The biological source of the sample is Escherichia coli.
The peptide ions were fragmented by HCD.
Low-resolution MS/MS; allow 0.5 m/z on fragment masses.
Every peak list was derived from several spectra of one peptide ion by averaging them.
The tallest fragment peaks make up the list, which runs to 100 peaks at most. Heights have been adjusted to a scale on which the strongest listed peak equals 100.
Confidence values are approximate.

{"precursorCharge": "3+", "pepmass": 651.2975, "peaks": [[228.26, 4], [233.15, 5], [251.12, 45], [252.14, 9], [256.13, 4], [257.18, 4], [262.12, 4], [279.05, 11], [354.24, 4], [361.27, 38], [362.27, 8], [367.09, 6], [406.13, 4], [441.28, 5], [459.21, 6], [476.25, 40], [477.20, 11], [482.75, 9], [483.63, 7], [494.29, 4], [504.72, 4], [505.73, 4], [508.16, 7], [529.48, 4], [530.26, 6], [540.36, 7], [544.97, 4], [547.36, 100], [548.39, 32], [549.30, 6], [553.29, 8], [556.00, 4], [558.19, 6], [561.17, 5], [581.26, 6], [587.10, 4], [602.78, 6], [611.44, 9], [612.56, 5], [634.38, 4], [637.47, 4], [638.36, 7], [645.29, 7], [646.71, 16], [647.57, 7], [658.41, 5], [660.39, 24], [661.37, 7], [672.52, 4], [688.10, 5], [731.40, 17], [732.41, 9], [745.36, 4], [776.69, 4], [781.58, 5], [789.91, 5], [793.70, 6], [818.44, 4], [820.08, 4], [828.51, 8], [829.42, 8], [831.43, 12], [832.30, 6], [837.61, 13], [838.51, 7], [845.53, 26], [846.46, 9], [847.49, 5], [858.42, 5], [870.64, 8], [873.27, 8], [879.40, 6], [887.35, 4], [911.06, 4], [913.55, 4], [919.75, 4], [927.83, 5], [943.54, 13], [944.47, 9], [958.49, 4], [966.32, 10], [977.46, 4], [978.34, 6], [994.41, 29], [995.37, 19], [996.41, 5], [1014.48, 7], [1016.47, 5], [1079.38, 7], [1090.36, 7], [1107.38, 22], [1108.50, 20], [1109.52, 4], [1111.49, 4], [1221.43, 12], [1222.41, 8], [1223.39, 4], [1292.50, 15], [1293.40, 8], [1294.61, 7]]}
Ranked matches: {"DYADNHDYINALAN[Deamidated]SVR": "99%"}
Calculated mass: 1950.8708 Da
Order not fixed by the main ion series: D1-Y2, A3-Y8, S15-R17
Interpreted peaks: a2 (251.12), b2 (279.05), y3 (361.27), y3 isotope (362.27), y4 (476.25), y4 isotope (477.20), y5 (547.36), y5 isotope (548.39), b10^2 (611.44), b11^2 (646.71), y6 (660.39), y6 isotope (661.37), y7 (731.40), y7 isotope (732.41), y15^2 (837.61), y8 (845.53), y8 isotope (846.46), y9 (958.49), b8 (994.41), b8 isotope (995.37), b9 (1107.38), b10 (1221.43), b10 isotope (1222.41), b11 (1292.50), b11 isotope (1293.40)